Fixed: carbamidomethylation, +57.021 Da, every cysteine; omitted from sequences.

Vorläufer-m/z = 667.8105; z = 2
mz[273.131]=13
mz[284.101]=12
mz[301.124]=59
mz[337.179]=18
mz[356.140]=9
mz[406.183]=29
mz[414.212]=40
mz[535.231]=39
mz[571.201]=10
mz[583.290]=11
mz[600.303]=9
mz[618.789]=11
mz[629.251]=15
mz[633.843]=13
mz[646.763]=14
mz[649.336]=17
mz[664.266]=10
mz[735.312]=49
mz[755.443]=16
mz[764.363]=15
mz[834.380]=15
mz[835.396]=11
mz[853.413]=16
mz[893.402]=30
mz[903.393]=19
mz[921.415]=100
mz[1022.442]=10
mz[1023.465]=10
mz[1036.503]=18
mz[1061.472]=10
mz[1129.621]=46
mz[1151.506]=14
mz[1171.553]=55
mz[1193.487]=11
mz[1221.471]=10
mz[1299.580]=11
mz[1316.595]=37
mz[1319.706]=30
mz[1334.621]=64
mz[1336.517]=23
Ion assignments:
273.131	a2
301.124	b2
406.183	y4
414.212	b3
535.231	y5
600.303	b5
664.266	y6
735.312	y7
834.380	y8
903.393	y9-H2O
921.415	y9
1171.553	y11
1334.621	precursor
Interpretation: YHISVAEEGSDK
Est. probability: 0.99
Calculated monoisotopic mass: 1333.6150 Da
Precursor error: -6.4 ppm
Share of listed intensity explained: 53%
Cleavages seen: 8 of 11
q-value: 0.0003
Protein match: Intermembrane lipid transfer protein VPS13A (Vps13a, Q5H8C4)
Protein positions: 2316-2327
Protein's organism: Mus musculus

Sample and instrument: Taxon: Mus musculus. Recorded for this sample: material: sperm from caudal epididymis; time: 8 weeks old; multiplexed genotypes: Tmem232 knockout and wild type. Proteins were cut into peptides with trypsin. Mass spectrometer used: timsTOF Pro. Note that fragments of known charge are reported as if singly charged.